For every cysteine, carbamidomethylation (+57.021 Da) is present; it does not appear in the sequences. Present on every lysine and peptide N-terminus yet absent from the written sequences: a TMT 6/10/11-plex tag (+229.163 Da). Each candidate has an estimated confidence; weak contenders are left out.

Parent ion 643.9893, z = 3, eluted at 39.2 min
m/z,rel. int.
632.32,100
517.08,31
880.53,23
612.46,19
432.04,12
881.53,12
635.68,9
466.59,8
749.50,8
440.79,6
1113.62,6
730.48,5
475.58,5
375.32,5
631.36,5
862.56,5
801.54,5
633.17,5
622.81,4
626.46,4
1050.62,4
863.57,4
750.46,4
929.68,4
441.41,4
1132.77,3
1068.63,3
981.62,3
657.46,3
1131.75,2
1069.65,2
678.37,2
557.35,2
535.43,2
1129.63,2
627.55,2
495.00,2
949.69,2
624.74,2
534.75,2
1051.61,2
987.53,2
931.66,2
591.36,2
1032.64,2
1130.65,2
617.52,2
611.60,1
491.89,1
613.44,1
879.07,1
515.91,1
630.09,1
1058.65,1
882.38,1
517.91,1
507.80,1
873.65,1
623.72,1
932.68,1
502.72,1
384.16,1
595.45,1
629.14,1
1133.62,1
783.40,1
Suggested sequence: NNGYAISTPTSEQYR (prob. 99%)
Modifications: only the fixed ones
Formula: C80[13C]4H129N22[15N]O29
Calculated mass: 1928.9431 Da
Mass error: +1.5 ppm
Explained intensity: 36%
Species: Mus musculus
Precursor neutral mass: 1928.946 Da
Residues the ladder does not order: N1-Y4, P9-R15
Peak identities:
mz,ion
432.04,y7-H2O^2 or b6^2
440.79,y7^2
466.59,b7-H2O^2
475.58,b7^2
517.08,b8-H2O^2
678.37,b4
749.50,b5
750.46,b5+i
862.56,b6
880.53,y7
881.53,y7+i
981.62,y8
1050.62,b8
1051.61,b8+i
1068.63,y9
1069.65,y9+i

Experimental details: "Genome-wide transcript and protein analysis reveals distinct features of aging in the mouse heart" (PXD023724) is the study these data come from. organism=Mus musculus. Whole hearts lysed in SDS buffer, reduced/alkylated, methanol/chloroform precipitated, Lys-C/trypsin digested, TMT 10-plex labelled, basic reversed-phase fractionated into 24 fractions, LC-MS/MS on Orbitrap Fusion. Experimental condition: strain: Diversity Outbred; material: heart; mixed in run: 10 mice of ages 6, 12 and 18 months, both sexes. Protein cleavage by trypsin. Measured on Orbitrap Fusion (CID). MS2 resolution: low (0.5 m/z tolerance).